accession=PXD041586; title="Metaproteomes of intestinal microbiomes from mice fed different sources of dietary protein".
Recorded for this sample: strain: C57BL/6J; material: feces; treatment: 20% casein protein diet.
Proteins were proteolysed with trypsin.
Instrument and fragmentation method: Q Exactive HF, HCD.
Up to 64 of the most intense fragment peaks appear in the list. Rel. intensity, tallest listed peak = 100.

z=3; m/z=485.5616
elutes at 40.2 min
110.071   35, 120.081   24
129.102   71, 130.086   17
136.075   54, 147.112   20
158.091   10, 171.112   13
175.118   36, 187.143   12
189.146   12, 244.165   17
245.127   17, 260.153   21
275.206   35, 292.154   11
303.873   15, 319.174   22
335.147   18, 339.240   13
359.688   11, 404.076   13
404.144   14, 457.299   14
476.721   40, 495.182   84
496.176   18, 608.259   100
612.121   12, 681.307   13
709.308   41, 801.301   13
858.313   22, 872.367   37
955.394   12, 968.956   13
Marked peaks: 175.12 = y1 +R, 335.15 = y2 +C(cam), 495.18 = y3 +C(cam), 608.26 = y4 +L, 709.31 = y5 +T, 872.37 = y6 +Y, 292.15 = b5^2+, 158.09 = y1-17, 110.07 = imm H, 136.08 = imm Y
Suggested sequence: KGHLM(ox)YTLC(cam)C(cam)R [99%]
Modifications: oxidation on M5, carbamidomethylation on C9 and carbamidomethylation on C10 | Molecular formula: C60H99N19O17S3 | Monoisotopic mass: 1453.6628 Da | Explained intensity: 46% | Bonds covered: 6 of 10 | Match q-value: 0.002 | Order taken from the database: K1-M5